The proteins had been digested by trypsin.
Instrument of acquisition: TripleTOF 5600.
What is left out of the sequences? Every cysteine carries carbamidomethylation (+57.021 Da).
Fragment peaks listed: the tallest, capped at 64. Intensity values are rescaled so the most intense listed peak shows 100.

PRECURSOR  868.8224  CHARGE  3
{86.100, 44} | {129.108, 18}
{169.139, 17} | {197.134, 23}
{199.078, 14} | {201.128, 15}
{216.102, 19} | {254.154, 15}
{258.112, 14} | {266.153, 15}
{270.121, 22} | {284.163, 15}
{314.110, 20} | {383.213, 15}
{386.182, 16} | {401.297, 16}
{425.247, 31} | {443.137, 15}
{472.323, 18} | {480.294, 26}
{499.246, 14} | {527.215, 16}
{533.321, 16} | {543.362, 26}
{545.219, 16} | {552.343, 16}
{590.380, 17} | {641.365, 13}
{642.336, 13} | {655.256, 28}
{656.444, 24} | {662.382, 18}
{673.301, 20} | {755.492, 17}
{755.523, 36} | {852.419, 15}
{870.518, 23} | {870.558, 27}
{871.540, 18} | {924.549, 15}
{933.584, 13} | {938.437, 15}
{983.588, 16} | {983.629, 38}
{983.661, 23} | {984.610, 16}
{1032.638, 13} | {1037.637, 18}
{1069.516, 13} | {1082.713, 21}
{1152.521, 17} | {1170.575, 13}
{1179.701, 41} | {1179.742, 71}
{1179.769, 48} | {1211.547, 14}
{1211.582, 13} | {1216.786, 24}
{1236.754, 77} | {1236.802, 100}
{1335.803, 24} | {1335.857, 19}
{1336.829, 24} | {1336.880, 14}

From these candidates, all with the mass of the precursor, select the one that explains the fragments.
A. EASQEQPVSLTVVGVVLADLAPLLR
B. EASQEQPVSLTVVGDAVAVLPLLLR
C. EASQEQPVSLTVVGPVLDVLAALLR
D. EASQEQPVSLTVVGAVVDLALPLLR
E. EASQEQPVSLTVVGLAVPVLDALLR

C
Matching b and y ions: 7 for A, 7 for B, 14 for C, 7 for D and 8 for E.

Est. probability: 99%
Assigned peaks: internal PVS-H2O 266.153 | internal PVS 284.163 | y(4) 472.323 | b(5)-H2O 527.215 | y(5) 543.362 | b(5) 545.219 | y(11) 2+ 590.380 | b(6)-H2O 655.256 | y(6) 656.444 | y(7) 755.523 | y(8) 870.558 | b(9)-H2O 938.437 | y(9) 983.629 | b(10) 1069.516 | y(10) 1082.713 | b(11) 1170.575 | y(11) 1179.742 | y(12) 1236.754 | y(13) 1335.857